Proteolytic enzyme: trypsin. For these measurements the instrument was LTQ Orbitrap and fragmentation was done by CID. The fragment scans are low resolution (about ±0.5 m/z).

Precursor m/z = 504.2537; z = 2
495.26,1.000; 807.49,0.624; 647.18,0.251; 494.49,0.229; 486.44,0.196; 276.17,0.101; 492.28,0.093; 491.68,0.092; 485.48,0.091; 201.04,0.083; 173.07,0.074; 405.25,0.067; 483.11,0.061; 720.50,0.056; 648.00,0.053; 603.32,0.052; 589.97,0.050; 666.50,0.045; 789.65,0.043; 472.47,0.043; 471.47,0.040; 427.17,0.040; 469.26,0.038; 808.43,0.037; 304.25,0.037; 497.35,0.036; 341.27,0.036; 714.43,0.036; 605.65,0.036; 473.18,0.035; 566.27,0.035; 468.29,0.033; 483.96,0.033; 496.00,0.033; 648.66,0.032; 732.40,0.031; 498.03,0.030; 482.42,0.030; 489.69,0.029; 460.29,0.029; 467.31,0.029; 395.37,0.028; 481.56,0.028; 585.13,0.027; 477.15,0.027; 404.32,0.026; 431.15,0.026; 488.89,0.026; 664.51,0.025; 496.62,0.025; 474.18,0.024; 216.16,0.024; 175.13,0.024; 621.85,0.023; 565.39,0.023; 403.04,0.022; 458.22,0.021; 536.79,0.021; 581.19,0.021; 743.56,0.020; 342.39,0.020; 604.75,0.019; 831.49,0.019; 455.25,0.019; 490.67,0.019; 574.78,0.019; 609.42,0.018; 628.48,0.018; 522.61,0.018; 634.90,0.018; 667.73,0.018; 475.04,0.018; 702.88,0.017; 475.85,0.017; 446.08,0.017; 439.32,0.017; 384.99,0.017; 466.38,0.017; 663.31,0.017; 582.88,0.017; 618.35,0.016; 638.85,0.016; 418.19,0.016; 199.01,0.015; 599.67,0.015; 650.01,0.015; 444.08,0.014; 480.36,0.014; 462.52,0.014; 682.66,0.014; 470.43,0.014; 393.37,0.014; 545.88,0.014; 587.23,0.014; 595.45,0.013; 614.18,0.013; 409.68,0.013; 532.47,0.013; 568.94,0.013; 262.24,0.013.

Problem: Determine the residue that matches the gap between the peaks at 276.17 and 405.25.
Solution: The gap amounts to 129.08; the matching residue is glutamate (E) at residue mass 129.04.

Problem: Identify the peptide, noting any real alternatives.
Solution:
1. SLSDTVETR, 99%

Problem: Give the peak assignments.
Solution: 173.07 -> a2, 175.13 -> y1, 201.04 -> b2, 276.17 -> y2, 405.25 -> y3, 486.44 -> b5-H2O or y4-H2O, 495.26 -> parent-H2O++, 603.32 -> b6, 714.43 -> b7-H2O, 720.50 -> y6, 732.40 -> b7, 807.49 -> y7, 808.43 -> y7 iso1

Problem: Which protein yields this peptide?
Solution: Guanine nucleotide-binding beta subunit-like protein (Tb11.02.2510, Q385S8), residues 26 to 34.

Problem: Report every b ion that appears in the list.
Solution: b2, b6 and b7.

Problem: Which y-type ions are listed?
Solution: y1, y2, y3, y6 and y7.

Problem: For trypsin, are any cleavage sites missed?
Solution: There are none.